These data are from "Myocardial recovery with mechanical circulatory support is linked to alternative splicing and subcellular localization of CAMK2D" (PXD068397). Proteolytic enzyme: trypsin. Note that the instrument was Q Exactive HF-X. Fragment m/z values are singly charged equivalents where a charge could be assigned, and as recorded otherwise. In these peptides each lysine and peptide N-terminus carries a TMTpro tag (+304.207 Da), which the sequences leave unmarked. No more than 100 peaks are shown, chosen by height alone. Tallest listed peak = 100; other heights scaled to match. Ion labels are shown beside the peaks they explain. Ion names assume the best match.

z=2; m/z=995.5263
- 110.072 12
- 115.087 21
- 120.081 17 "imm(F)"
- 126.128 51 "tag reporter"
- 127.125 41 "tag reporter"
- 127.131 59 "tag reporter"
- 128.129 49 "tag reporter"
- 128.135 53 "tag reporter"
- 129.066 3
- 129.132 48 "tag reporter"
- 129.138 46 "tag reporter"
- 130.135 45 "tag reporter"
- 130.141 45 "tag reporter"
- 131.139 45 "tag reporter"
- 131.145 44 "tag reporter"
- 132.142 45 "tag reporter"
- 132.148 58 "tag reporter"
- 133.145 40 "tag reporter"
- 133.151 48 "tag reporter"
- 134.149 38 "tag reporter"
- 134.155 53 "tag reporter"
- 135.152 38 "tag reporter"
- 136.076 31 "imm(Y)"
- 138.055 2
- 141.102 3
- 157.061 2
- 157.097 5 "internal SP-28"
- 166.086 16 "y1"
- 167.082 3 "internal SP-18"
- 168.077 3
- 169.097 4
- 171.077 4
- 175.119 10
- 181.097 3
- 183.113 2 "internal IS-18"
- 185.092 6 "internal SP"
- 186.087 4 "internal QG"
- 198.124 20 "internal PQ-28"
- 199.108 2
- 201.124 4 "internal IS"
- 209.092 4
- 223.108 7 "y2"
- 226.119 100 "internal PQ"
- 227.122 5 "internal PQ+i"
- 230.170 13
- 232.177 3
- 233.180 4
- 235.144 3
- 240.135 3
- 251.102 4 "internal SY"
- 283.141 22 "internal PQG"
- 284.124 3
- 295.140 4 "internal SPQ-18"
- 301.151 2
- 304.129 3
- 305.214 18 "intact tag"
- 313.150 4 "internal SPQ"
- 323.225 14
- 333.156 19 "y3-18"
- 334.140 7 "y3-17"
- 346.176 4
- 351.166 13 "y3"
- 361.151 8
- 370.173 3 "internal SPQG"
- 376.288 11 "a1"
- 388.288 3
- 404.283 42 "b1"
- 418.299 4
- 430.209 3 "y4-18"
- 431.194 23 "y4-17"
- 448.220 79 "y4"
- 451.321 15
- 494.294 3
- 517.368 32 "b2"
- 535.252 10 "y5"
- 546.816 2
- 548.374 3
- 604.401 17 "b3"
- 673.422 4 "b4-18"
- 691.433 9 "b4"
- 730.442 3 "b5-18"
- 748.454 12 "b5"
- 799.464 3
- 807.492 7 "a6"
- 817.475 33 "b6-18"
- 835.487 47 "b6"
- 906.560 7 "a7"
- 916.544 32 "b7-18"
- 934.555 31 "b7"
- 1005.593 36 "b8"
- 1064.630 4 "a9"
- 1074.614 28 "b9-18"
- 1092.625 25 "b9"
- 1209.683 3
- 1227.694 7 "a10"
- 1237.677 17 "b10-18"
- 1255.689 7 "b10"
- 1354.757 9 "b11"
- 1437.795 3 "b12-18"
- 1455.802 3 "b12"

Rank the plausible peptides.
{"VISSGSVASYVTSPQGF": "99%"}